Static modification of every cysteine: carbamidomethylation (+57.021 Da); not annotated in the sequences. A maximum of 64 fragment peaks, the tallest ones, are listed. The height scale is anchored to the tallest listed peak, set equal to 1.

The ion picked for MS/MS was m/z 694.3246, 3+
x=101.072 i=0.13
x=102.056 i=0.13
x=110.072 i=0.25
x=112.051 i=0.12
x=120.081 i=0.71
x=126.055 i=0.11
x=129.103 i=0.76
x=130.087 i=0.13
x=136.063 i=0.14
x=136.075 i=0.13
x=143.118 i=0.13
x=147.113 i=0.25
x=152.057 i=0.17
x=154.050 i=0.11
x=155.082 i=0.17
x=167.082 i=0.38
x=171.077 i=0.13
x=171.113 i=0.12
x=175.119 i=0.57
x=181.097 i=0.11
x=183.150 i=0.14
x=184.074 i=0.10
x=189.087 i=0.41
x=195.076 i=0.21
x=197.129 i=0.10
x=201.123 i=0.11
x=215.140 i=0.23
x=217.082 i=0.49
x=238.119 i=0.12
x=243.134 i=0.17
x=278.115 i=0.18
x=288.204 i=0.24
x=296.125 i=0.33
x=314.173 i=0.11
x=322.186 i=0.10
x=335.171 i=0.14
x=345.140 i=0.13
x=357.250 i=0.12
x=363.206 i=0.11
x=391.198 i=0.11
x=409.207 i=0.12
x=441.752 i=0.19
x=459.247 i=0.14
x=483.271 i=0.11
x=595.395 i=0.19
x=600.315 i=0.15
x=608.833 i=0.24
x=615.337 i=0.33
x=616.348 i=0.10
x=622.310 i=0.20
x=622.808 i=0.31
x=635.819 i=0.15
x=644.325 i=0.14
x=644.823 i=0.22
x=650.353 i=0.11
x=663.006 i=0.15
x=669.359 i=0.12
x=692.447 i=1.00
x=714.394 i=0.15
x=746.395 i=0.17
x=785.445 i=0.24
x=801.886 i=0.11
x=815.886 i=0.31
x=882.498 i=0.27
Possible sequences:
1) SEAGIKT(+79.97)PPGT(+79.97)PGLGVHFR - 0.99
Monoisotopic mass: 2079.9544 Da
Precursor mass error: -1.2 ppm
Share of listed intensity explained: 32%
Cleavages seen: 8 of 18
Taxon: Neurospora crassa
Observed mass: 2079.952 Da
Annotated peaks: {"y1+": 175.119, "y2+": 322.186, "y3+": 459.247, "y5+": 615.337, "y7+": 785.445, "y8+": 882.498, "y8++": 441.752, "b2+": 217.082, "b4+": 345.140, "y9-H3PO4++": 483.271, "y12-H3PO4++": 608.833, "b7-H3PO4+": 669.359, "a2+": 189.087, "immonium E": 102.056, "immonium H": 110.072, "immonium F": 120.081}

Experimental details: The material is from Neurospora crassa. Sample conditions: strain: FGSC 2489; genotype: wild type; medium: Vogel's salts, pre-grown on 2% sucrose; treatment: glucomannodextrins; dose: 2 mM; time: 2 minute; extract: IMAC phosphopeptide enrichment. Protease for the digest: trypsin. The instrument was Q Exactive.